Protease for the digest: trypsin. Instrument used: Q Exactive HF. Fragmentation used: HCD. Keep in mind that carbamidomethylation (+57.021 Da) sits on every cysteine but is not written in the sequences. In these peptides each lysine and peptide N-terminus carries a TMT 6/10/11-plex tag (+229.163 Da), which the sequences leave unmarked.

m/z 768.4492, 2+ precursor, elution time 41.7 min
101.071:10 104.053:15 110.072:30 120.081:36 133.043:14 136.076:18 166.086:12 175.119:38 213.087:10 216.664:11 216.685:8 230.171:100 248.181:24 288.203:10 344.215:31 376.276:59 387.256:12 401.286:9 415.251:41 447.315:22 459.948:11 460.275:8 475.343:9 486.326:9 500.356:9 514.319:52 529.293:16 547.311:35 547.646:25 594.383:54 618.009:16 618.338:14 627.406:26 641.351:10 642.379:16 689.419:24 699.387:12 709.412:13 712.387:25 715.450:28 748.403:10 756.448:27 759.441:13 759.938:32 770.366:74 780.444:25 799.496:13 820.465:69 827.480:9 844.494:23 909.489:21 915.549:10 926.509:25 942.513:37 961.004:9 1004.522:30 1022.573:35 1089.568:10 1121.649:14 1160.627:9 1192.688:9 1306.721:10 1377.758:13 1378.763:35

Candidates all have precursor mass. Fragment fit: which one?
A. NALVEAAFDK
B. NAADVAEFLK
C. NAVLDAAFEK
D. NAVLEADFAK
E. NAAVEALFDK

Select D (NAVLEADFAK).

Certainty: 0.99
Ions assigned: [(376.276, "y1"), (447.315, "y2"), (594.383, "y3"), (709.412, "y4"), (780.444, "y5"), (909.489, "y6"), (1022.573, "y7"), (1121.649, "y8"), (1192.688, "y9"), (344.215, "b1"), (415.251, "b2"), (514.319, "b3"), (627.406, "b4"), (756.448, "b5"), (827.480, "b6"), (942.513, "b7"), (1089.568, "b8"), (1160.627, "b9"), (387.256, "a2"), (486.326, "a3"), (759.441, "parent-H2O 2+"), (759.938, "parent-NH3 2+"), (120.081, "F immonium"), (230.171, "cleaved tag")]